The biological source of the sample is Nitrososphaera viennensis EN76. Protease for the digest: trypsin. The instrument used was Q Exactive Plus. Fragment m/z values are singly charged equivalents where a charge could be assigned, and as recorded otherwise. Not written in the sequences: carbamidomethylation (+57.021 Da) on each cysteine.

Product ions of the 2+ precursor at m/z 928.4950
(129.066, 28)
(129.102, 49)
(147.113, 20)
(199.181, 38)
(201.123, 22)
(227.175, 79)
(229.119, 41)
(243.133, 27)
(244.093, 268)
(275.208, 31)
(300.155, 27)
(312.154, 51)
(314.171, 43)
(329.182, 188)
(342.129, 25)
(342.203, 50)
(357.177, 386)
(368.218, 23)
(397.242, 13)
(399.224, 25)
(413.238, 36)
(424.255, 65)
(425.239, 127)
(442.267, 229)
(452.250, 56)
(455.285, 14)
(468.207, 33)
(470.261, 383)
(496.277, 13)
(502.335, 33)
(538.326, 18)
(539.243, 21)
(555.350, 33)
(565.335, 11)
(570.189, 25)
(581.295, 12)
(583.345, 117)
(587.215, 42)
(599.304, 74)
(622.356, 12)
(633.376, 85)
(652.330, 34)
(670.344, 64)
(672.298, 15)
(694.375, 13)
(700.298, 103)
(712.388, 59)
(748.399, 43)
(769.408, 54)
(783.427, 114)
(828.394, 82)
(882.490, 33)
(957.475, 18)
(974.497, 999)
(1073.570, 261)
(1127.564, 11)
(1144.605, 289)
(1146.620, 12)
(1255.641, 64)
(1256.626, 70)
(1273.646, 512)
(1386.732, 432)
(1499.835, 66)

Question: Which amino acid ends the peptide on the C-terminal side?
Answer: Lysine, written K.

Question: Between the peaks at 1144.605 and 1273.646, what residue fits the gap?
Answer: It works out to 129.041, which fits glutamate (E) (residue mass 129.043).

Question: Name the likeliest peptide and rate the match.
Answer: GADLLIEAVPEDMNLKK, near certain, 99%

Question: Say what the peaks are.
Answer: 129.066 -> b2; 129.102 -> y1-H2O; 147.113 -> y1; 199.181 -> LL-CO internal; 201.123 -> DL-CO internal; 227.175 -> LL internal; 229.119 -> DL internal; 243.133 -> IE internal; 244.093 -> b3; 275.208 -> y2; 300.155 -> ADL internal; 314.171 -> IEA internal; 329.182 -> a4; 342.129 -> PED internal; 342.203 -> DLL internal; 357.177 -> b4; 413.238 -> ADLL internal; 442.267 -> a5; 452.250 -> b5-H2O; 455.285 -> DLLI internal; 470.261 -> b5; 502.335 -> y4; 555.350 -> a6; 565.335 -> b6-H2O; 583.345 -> b6; 587.215 -> PEDMN internal; 633.376 -> y5; 694.375 -> b7-H2O; 700.298 -> PEDMNL internal; 712.388 -> b7; 748.399 -> y6; 783.427 -> b8; 882.490 -> b9; 957.475 -> y8-NH3; 974.497 -> y8; 1073.570 -> y9; 1144.605 -> y10; 1255.641 -> y11-H2O; 1256.626 -> y11-NH3; 1273.646 -> y11; 1386.732 -> y12

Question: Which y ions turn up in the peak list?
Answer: y1, y2, y4, y5, y6, y8, y9, y10, y11 and y12.